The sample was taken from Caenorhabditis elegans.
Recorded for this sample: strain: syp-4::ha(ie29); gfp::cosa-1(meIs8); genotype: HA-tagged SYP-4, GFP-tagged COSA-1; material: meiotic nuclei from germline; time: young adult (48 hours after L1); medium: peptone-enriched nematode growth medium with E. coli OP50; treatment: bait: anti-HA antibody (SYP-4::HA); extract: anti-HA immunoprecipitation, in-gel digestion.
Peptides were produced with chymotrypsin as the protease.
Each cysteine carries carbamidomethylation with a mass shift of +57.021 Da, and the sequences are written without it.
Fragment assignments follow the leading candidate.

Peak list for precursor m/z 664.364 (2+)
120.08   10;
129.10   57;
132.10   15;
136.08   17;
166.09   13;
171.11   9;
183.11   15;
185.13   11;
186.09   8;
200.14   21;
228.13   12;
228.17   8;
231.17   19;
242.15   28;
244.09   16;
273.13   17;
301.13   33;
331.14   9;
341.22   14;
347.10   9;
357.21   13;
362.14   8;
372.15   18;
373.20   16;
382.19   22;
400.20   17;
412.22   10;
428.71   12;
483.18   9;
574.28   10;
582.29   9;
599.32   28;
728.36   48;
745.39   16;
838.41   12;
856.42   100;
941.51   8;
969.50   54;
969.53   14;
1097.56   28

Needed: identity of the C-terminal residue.
Leucine or isoleucine (L/I).

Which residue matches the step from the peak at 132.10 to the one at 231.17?
The residue mass of valine (V) is 99.07, which matches the gap of 99.07.

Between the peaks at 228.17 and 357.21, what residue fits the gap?
The gap equals 129.04 and corresponds to glutamate (E), which has a residue mass of 129.04.

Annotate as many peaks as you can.
856.42 b8
969.50 b9
728.36 b7
1097.56 b10
242.15 internal-QI
599.32 b6
200.14 internal-QV-CO
231.17 y2
372.15 internal-NEQ
244.09 internal-NE
132.10 y1
341.22 y3-H2O
357.21 b3
838.41 b8-H2O
428.71 b8²⁺
228.13 internal-QV
582.29 b6-NH3
186.09 internal-AN
228.17 b2
941.51 a9

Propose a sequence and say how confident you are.
KVEGANEQIQVL [0.99]